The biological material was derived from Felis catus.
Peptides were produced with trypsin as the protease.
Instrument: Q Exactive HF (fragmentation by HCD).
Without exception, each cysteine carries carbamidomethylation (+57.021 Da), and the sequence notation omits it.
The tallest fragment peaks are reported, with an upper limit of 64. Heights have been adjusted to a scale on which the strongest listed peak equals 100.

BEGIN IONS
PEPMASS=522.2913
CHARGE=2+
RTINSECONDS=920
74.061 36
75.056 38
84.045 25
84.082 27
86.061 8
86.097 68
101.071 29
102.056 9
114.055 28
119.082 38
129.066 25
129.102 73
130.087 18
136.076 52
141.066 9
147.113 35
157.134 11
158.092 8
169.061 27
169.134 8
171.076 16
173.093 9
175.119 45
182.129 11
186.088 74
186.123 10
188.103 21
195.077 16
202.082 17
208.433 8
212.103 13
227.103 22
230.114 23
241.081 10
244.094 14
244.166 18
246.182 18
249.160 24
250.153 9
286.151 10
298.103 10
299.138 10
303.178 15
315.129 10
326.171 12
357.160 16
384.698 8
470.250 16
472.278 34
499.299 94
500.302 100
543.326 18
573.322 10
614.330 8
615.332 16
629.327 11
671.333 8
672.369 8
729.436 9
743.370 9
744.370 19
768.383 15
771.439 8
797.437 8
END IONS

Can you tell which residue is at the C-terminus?
Lysine, K.

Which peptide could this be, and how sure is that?
TQQLTPEVK (99%)

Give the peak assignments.
- 74.061: a1
- 84.045: Imm-E-H2O
- 84.082: Imm-K-NH3
- 86.097: Imm-L/I
- 101.071: Imm-Q
- 102.056: Imm-E
- 129.102: y1-H2O
- 130.087: y1-NH3
- 147.113: y1
- 212.103: b2-H2O
- 230.114: b2
- 246.182: y2
- 472.278: y4
- 573.322: y5
- 797.437: y7-NH3

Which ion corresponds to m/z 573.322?
The ion observed at m/z 573.322 is y5. It represents the last 5 residues (TPEVK), charge 1+.

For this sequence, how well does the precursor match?
+2.1 ppm, based on a calculated m/z of 522.2902.

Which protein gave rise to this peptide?
Alpha-2-macroglobulin (A2M, A0ABI7YCN6), residues 983 to 991.

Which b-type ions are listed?
b2.